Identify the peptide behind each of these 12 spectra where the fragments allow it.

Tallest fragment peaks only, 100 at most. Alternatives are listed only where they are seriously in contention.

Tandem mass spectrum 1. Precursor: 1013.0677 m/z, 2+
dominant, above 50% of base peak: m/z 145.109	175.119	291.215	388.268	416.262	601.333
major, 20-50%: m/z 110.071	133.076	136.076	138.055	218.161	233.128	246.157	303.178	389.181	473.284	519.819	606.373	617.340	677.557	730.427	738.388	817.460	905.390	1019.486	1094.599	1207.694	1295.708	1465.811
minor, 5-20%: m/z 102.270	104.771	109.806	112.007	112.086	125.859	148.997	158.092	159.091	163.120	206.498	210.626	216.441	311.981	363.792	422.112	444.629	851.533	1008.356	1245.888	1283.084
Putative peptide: (itraq4)-TGIGSGLSLSGIVHPELSR picked at isotope +1 (near certain, 99%)
Intensity explained: 50%
Protein: Very long-chain specific acyl-CoA dehydrogenase, mitochondrial (Acadvl, P50544)
Labelled peaks: 110.07 is immonium H, 112.09 is immonium R-17, 145.11 is cleaved tag, 158.09 is y1-17, 175.12 is y1, 218.16 is a1, 246.16 is b1, 303.18 is b2, 388.27 is a3, 416.26 is b3, 473.28 is b4, 601.33 is y5, 617.34 is b6, 730.43 is b7, 738.39 is y6, 817.46 is b8, 1094.60 is y10, 1207.69 is y11

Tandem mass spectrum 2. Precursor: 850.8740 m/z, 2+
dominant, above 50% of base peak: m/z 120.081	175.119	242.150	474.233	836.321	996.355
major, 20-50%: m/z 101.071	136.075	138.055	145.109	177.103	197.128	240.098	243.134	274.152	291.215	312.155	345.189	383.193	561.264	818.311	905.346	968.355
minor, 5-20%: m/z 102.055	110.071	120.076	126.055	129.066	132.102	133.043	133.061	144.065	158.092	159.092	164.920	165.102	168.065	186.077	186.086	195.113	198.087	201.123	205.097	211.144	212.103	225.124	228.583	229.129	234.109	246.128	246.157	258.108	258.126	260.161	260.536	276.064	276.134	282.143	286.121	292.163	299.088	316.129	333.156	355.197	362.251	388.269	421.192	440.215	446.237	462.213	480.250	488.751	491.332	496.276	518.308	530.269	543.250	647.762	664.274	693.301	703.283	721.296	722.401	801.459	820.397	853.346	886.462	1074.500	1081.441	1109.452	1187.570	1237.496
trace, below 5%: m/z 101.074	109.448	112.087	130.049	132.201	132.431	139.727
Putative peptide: (itraq4)-EAESC(cam)DC(cam)LQGFQL (near certain, 99%)
Intensity explained: 48%
Cleavage: one end was not made by the enzyme
Labelled peaks: 101.07 is immonium Q, 102.06 is immonium E, 120.08 is immonium F, 132.10 is y1, 133.04 is immonium C(cam), 145.11 is cleaved tag, 242.15 is y2-18, 243.13 is y2-17, 246.16 is a1, 260.16 is y2, 274.15 is b1, 333.16 is internal QGF, 345.19 is b2, 446.24 is a3, 474.23 is b3, 543.25 is b4-18, 561.26 is b4, 693.30 is a5, 703.28 is b5-18, 721.30 is b5, 818.31 is b6-18, 836.32 is b6, 968.36 is a7, 996.36 is b7, 1237.50 is b9

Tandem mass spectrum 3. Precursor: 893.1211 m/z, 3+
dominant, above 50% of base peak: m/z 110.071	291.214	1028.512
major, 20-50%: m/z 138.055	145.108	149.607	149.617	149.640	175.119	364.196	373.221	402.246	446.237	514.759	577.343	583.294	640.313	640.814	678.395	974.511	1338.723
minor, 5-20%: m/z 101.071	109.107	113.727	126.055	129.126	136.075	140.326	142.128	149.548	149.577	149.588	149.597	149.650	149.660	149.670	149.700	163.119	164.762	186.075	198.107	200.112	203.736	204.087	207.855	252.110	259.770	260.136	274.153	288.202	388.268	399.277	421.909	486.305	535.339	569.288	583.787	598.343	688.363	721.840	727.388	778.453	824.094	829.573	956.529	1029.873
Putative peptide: (itraq4)-RAPEEVSDHNYESIQVTSAQK(itraq4) picked at isotope +1 (very likely, 90%)
Intensity explained: 45%
Protein: Delta(3,5)-Delta(2,4)-dienoyl-CoA isomerase, mitochondrial (Ech1, O35459)
Labelled peaks: 101.07 is immonium Q, 110.07 is immonium H, 136.08 is immonium Y, 145.11 is cleaved tag, 291.21 is y1, 364.20 is b5^2, 402.25 is y2-17, 514.76 is b8^2, 577.34 is y4, 583.29 is b9^2, 598.34 is b4, 640.31 is b10^2, 640.81 is b10^2 M+1, 678.40 is y5, 721.84 is b11^2, 727.39 is b5, 1028.51 is b8

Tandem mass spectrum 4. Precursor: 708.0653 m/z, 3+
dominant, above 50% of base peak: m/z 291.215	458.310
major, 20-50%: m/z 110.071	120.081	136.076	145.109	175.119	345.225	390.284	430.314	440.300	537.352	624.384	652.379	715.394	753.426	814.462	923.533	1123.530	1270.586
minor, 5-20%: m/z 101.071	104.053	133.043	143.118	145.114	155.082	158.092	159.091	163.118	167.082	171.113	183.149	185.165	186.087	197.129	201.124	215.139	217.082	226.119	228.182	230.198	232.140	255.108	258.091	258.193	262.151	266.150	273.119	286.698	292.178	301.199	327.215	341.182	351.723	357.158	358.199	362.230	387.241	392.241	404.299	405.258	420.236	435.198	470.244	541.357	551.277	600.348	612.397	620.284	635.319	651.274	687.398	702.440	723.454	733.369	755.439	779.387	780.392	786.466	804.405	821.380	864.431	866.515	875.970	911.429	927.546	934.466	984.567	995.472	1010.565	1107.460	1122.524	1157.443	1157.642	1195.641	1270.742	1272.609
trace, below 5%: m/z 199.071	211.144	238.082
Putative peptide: (itraq4)-LSIPC(cam)VLGQSGITDFVK(itraq4) (near certain, 99%)
Intensity explained: 56%
Protein: L-lactate dehydrogenase C chain (Ldhc, P00342)
Cleavage: one end was not made by the enzyme
Labelled peaks: 101.07 is immonium Q, 120.08 is immonium F, 133.04 is immonium C(cam), 143.12 is internal LG-28, 145.11 is cleaved tag, 158.09 is internal GQ-28, 171.11 is internal LG, 183.15 is internal IP-28, 186.09 is internal GQ, 197.13 is internal IT-18, 199.07 is internal TD-18, 201.12 is internal SI, 211.14 is internal IP, 215.14 is internal IT, 217.08 is internal TD, 230.20 is a1, 255.11 is internal GQS-18, 258.09 is internal PC(cam), 258.19 is b1, 273.12 is internal GQS, 291.22 is y1, 327.22 is b2-18, 345.23 is b2, 357.16 is internal PC(cam)V, 390.28 is y2, 430.31 is a3, 440.30 is b3-18, 458.31 is b3, 470.24 is internal IPC(cam)V, 537.35 is y3, 652.38 is y4, 687.40 is a5, 715.39 is b5, 753.43 is y5, 786.47 is a6, 814.46 is b6, 866.52 is y6, 923.53 is y7, 927.55 is b7, 984.57 is b8, 1010.57 is y8, 1195.64 is y10

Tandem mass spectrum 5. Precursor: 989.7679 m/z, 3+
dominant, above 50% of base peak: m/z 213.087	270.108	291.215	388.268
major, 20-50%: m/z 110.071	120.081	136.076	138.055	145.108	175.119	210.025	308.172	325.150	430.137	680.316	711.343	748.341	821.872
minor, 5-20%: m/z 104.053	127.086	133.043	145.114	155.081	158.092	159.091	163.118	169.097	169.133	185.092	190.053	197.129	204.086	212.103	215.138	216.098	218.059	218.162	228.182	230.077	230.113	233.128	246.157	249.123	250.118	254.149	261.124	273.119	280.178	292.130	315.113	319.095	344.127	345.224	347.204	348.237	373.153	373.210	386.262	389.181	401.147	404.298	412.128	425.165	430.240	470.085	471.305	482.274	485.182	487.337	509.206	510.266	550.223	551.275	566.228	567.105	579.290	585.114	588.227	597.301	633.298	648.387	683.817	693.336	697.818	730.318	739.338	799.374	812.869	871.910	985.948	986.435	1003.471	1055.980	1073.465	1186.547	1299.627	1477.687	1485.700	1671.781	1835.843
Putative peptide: (itraq4)-TTYSNPADRDETFVNDGTIC(cam)GPDMF (near certain, 99%)
Intensity explained: 33%
Protein: Disintegrin and metalloproteinase domain-containing protein 5 (Adam5, Q3TTE0)
Cleavage: one end was not made by the enzyme
Labelled peaks: 104.05 is immonium M, 120.08 is immonium F, 133.04 is immonium C(cam), 136.08 is immonium Y, 145.11 is cleaved tag, 218.16 is a1, 246.16 is b1, 270.11 is internal GPD, 315.11 is internal C(cam)GP, 344.13 is internal PDM, 347.20 is b2, 401.15 is internal GPDM, 430.14 is internal C(cam)GPD, 482.27 is a3, 509.21 is y4, 510.27 is b3, 566.23 is y5, 579.29 is b4-18, 597.30 is b4, 633.30 is b10^2, 693.34 is b5-18, 697.82 is b11^2, 711.34 is b5, 739.34 is b12-18^2, 748.34 is b12^2, 812.87 is b13-18^2, 821.87 is b13^2, 985.95 is b16^2, 1055.98 is b18-18^2

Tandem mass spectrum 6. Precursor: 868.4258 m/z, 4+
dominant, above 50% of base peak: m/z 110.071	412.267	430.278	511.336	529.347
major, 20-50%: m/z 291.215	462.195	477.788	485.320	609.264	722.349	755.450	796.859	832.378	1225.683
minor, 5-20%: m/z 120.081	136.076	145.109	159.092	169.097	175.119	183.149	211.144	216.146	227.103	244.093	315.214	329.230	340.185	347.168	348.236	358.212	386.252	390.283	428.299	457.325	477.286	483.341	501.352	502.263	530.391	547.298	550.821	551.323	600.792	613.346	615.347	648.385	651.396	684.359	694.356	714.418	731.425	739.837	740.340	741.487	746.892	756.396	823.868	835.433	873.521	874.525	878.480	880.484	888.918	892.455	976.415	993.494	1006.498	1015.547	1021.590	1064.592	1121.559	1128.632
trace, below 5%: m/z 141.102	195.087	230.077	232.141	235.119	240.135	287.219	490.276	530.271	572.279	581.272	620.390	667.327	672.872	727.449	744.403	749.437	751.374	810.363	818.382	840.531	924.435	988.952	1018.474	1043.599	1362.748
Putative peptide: (itraq4)-SDDFLLGNHGYDNALAEMHPIFLAHGPAFR picked at isotope +1 (near certain, 99%)
Intensity explained: 35%
Protein: Ectonucleotide pyrophosphatase/phosphodiesterase family member 5 (Enpp5, Q9EQG7)
Labelled peaks: 110.07 is immonium H, 120.08 is immonium F, 136.08 is immonium Y, 145.11 is cleaved tag, 175.12 is y1, 232.14 is b1, 347.17 is b2, 358.21 is internal PIF, 462.20 is b3, 490.28 is y4, 530.27 is y5-17, 547.30 is y5, 572.28 is b9^2, 581.27 is a4, 600.79 is b10^2, 609.26 is b4, 613.35 is y11^2, 667.33 is y6-17, 684.36 is y6, 694.36 is a5, 722.35 is b5, 739.84 is b12^2, 740.34 is b12^2 M+1, 796.86 is b13^2, 823.87 is b14-17^2, 832.38 is b14^2, 835.43 is b6, 888.92 is b15^2, 892.46 is b7, 924.44 is b16^2, 988.95 is b17^2, 1006.50 is b8, 1015.55 is y9, 1128.63 is y10, 1225.68 is y11, 1362.75 is y12

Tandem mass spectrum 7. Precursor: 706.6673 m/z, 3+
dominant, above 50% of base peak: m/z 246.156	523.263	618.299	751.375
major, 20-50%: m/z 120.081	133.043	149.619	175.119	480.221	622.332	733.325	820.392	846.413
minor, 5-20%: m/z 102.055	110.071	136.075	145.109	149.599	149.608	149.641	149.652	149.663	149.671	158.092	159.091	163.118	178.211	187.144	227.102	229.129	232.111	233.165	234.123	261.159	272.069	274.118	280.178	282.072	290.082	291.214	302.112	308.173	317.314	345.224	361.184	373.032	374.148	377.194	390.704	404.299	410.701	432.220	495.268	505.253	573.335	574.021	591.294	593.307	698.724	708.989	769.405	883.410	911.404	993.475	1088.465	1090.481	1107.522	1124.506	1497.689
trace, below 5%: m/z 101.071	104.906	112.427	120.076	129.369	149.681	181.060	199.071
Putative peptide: (itraq4)-YSQVEC(cam)VNFLDWADAR picked at isotope +1 (near certain, 99%)
Intensity explained: 66%
Protein: Ankyrin repeat domain-containing protein 45 (Ankrd45, Q810N6)
Labelled peaks: 101.07 is immonium Q, 102.06 is immonium E, 120.08 is immonium F, 133.04 is immonium C(cam), 136.08 is immonium Y, 145.11 is cleaved tag, 158.09 is y1-17, 159.09 is immonium W, 175.12 is y1, 229.13 is y2-17, 233.17 is internal FL-28, 246.16 is y2, 261.16 is internal FL, 272.07 is internal EC(cam)-18, 274.12 is internal DW-28, 280.18 is a1, 290.08 is internal EC(cam), 302.11 is internal DW, 308.17 is b1, 361.18 is y3, 374.15 is internal C(cam)VN, 377.19 is b2-18, 432.22 is y4, 495.27 is a3, 505.25 is b3-18, 523.26 is b3, 618.30 is y5, 622.33 is b4, 733.33 is y6, 751.38 is b5, 846.41 is y7, 883.41 is a6, 911.40 is b6, 993.48 is y8, 1107.52 is y9, 1124.51 is b8

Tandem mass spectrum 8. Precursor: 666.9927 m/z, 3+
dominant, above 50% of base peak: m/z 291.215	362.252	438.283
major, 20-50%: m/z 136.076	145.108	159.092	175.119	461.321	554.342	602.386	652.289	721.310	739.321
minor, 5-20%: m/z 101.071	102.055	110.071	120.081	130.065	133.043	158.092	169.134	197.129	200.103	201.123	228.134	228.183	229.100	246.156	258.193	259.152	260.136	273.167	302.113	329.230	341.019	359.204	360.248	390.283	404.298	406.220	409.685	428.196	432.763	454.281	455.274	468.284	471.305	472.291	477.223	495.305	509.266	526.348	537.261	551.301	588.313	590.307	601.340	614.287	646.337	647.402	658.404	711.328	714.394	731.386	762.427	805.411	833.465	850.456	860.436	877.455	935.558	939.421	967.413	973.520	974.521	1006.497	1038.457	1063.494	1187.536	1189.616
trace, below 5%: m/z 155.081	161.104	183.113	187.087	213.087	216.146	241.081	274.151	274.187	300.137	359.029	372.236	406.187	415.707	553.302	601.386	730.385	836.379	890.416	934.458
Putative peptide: (itraq4)-NFMN(deam)SPMAQADWVAK(itraq4) (near certain, 99%)
Intensity explained: 48%
Protein: Myosin-11 (Myh11, O08638)
Labelled peaks: 101.07 is immonium Q, 120.08 is immonium F, 145.11 is cleaved tag, 159.09 is immonium W, 200.10 is internal AQ, 229.10 is internal PM, 259.15 is b1, 274.19 is y1-17, 291.22 is y1, 300.14 is internal PMA, 302.11 is internal DW, 362.25 is y2, 406.22 is b2, 428.20 is internal PMAQ, 461.32 is y3, 509.27 is a3, 537.26 is b3, 647.40 is y4, 652.29 is b4, 711.33 is a5, 721.31 is b5-18, 739.32 is b5, 762.43 is y5, 833.47 is y6, 836.38 is b6, 939.42 is a7, 967.41 is b7, 1038.46 is b8

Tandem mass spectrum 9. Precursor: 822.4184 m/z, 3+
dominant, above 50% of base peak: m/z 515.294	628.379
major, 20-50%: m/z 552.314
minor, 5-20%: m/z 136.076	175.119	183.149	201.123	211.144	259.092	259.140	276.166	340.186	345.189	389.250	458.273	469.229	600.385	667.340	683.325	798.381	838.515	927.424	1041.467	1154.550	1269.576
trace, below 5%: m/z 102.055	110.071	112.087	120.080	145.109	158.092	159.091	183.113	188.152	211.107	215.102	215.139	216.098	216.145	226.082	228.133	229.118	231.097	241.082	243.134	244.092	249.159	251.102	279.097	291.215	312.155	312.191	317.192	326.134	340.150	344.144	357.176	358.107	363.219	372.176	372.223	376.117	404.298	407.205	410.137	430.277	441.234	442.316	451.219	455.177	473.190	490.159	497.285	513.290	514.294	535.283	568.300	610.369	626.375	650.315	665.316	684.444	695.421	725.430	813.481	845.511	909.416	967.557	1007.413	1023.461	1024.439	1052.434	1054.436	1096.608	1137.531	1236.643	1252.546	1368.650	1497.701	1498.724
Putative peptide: (itraq4)-AELGIPLEEVDLNEMDYLTR picked at isotope +1 (near certain, 99%)
Intensity explained: 90%
Protein: Isopentenyl-diphosphate Delta-isomerase 1 (Idi1, P58044)
Labelled peaks: 102.06 is immonium E, 112.09 is immonium R-17, 136.08 is immonium Y, 145.11 is cleaved tag, 158.09 is y1-17, 175.12 is y1, 183.15 is internal IP-28, 188.15 is a1, 201.12 is internal EV-28, 211.11 is internal EV-18, 211.14 is internal IP, 215.10 is internal VD, 215.14 is internal LT, 216.10 is internal NE-28, 216.15 is b1, 226.08 is internal NE-18, 228.13 is internal LN, 229.12 is internal EV, 231.10 is internal EE-28, 241.08 is internal EE-18, 243.13 is internal EL, 244.09 is internal NE, 251.10 is internal DY-28, 259.09 is internal EE, 259.14 is y2-17, 276.17 is y2, 279.10 is internal DY, 317.19 is a2, 326.13 is internal EVD-18, 340.19 is internal PLE, 344.14 is internal EVD, 345.19 is b2, 357.18 is internal LNE, 358.11 is internal EMD-18, 372.18 is internal LEE, 372.22 is y3-17, 376.12 is internal EMD, 389.25 is y3, 410.14 is internal MDY, 430.28 is a3, 458.27 is b3, 469.23 is internal PLEE, 473.19 is internal EEVD, 490.16 is internal NEMD, 497.29 is b4-18, 515.29 is b4, 535.28 is y4-17, 552.31 is y4, 568.30 is internal PLEEV, 600.39 is a5, 610.37 is b5-18, 628.38 is b5, 650.32 is y5-17, 667.34 is y5, 683.33 is internal PLEEVD, 725.43 is b6, 798.38 is y6, 838.52 is b7, 909.42 is y7-18, 927.42 is y7, 967.56 is b8, 1023.46 is y8-18, 1024.44 is y8-17, 1041.47 is y8, 1096.61 is b9, 1137.53 is y9-17, 1154.55 is y9, 1252.55 is y10-17, 1269.58 is y10, 1368.65 is y11, 1497.70 is y12

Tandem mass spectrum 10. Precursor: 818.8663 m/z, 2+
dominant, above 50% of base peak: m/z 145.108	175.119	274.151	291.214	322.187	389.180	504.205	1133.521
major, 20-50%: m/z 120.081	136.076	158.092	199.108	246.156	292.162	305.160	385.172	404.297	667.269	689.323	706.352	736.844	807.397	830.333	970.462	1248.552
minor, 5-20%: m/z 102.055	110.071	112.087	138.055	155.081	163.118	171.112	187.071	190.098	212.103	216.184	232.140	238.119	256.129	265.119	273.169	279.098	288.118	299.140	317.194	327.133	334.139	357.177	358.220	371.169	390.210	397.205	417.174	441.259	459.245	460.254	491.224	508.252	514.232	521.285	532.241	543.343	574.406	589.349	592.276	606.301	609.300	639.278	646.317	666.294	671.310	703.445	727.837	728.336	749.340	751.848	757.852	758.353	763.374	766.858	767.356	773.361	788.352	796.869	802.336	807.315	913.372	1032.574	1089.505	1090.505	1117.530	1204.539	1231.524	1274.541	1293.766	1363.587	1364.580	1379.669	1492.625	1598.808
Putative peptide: (itraq4)-EN(deam)DYYTPTGEFR (near certain, 99%)
Intensity explained: 66%
Protein: Dolichyl-diphosphooligosaccharide--protein glycosyltransferase subunit STT3A (Stt3a, P46978)
Labelled peaks: 102.06 is immonium E, 112.09 is immonium R-17, 120.08 is immonium F, 136.08 is immonium Y, 145.11 is cleaved tag, 158.09 is y1-17, 171.11 is internal TP-28, 175.12 is y1, 187.07 is internal GE, 199.11 is internal TP, 238.12 is internal PTG-18, 246.16 is a1, 256.13 is internal PTG, 265.12 is internal YT, 274.15 is b1, 279.10 is internal DY, 288.12 is internal TGE, 299.14 is internal YY-28, 305.16 is y2-17, 322.19 is y2, 327.13 is internal YY, 334.14 is internal GEF, 357.18 is internal TPTG, 371.17 is b2-18, 385.17 is internal PTGE, 389.18 is b2, 491.22 is y4-17, 504.21 is b3, 508.25 is y4, 532.24 is internal PTGEF, 592.28 is y5-17, 609.30 is y5, 639.28 is a4, 667.27 is b4, 689.32 is y6-17, 706.35 is y6, 802.34 is a5, 807.40 is y7, 830.33 is b5, 913.37 is b6-18, 970.46 is y8, 1133.52 is y9, 1231.52 is y10-17, 1248.55 is y10, 1363.59 is y11, 1364.58 is y11 M+1

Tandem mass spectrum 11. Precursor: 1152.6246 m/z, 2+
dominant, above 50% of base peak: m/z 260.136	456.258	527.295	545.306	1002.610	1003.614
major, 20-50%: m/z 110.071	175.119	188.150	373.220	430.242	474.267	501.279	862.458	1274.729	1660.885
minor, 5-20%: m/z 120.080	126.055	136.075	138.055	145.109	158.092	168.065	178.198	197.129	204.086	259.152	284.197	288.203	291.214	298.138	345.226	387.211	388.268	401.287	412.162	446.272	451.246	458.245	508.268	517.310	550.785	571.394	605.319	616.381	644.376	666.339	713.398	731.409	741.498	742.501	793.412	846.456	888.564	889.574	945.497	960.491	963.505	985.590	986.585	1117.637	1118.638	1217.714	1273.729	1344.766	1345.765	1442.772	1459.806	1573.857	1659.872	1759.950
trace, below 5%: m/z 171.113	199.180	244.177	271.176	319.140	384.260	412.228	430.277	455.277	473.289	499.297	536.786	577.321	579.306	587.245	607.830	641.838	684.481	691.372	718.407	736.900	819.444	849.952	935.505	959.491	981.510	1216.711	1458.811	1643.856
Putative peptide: (itraq4)-DLTAVSNN(deam)AGVDNFGLGLLLR (toss-up, 55%); or (itraq4)-DLTAVSNNAGVDNFGLGLLLR picked at isotope +1 (long shot, 20%); or (itraq4)-DLTAVSN(deam)NAGVDNFGLGLLLR (long shot, 15%)
Protein: Succinyl-CoA:3-ketoacid coenzyme A transferase 1, mitochondrial (Oxct1, Q9D0K2)
Labelled peaks (best match): 120.08 is immonium F, 145.11 is cleaved tag, 158.09 is y1-17, 171.11 is internal AV, 175.12 is y1, 260.14 is b1, 271.18 is y2-17, 284.20 is internal LGL, 288.20 is y2, 319.14 is internal NFG, 345.23 is a2, 373.22 is b2, 384.26 is y3-17, 401.29 is y3, 446.27 is a3, 456.26 is b3-18, 474.27 is b3, 517.31 is a4, 527.30 is b4-18, 545.31 is b4, 571.39 is y5, 616.38 is a5, 644.38 is b5, 684.48 is y6, 713.40 is b6-18, 731.41 is b6, 741.50 is y7, 888.56 is y8, 960.49 is b8, 985.59 is y9-17, 986.59 is y9-17 M+1, 1002.61 is y9, 1003.61 is y9 M+1, 1117.64 is y10, 1118.64 is y10 M+1, 1216.71 is y11, 1217.71 is y11 M+1, 1273.73 is y12, 1344.77 is y13, 1442.77 is y14-17, 1459.81 is y14, 1573.86 is y15, 1643.86 is y16-17, 1660.89 is y16, 1759.95 is y17

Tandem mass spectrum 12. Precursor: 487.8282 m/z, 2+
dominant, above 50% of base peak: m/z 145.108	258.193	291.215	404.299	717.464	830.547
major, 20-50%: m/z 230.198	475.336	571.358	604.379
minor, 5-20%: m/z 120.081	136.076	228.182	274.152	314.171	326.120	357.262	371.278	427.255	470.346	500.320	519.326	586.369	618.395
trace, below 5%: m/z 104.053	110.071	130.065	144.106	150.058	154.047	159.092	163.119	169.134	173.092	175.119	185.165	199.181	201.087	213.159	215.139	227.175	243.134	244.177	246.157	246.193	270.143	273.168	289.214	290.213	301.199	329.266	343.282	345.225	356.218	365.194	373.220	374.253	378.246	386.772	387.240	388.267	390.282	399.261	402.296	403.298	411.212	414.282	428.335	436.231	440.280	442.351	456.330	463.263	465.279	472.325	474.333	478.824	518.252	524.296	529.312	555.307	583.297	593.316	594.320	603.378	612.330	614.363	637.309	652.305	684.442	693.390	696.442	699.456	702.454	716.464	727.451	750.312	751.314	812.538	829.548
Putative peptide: unidentified

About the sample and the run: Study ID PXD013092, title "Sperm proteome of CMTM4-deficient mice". Organism: Mus musculus. Sample conditions: material: sperm; itraq mix: Cmtm4 knockout and wild type. Proteins were digested with trypsin. MS used: Q Exactive.